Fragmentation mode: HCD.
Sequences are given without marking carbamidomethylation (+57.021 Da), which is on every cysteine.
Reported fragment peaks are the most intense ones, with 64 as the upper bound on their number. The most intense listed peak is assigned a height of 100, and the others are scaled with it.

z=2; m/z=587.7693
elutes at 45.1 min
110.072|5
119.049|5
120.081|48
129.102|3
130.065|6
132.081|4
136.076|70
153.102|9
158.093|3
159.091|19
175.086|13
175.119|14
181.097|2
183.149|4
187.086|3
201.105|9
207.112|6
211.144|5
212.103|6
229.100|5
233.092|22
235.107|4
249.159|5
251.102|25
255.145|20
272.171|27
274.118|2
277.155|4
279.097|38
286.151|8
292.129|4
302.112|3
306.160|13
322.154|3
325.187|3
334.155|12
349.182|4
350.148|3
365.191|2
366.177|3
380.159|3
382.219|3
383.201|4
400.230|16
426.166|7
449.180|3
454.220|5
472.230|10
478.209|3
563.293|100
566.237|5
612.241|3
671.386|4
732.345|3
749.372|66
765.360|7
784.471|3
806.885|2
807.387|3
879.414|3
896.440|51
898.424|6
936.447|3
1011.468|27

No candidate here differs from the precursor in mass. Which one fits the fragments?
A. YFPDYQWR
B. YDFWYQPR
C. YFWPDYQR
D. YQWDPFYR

B, peptide YDFWYQPR. The b and y ion matches total 2 for A, 10 for B, 2 for C and 4 for D.

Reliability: 99%
Peaks accounted for:
120.081  Imm-F
136.076  Imm-Y
158.093  y1-NH3
159.091  Imm-W
175.119  y1
251.102  a2
255.145  y2-NH3
272.171  y2
279.097  b2
292.129  internal YQ
306.160  internal FW-CO
322.154  internal WY-CO
334.155  internal FW
350.148  internal WY
382.219  y3-H2O
383.201  y3-NH3
400.230  y3
426.166  b3
449.180  internal DFW
478.209  internal WYQ
563.293  y4
612.241  b4
732.345  y5-NH3
749.372  y5
879.414  y6-NH3
896.440  y6
1011.468  y7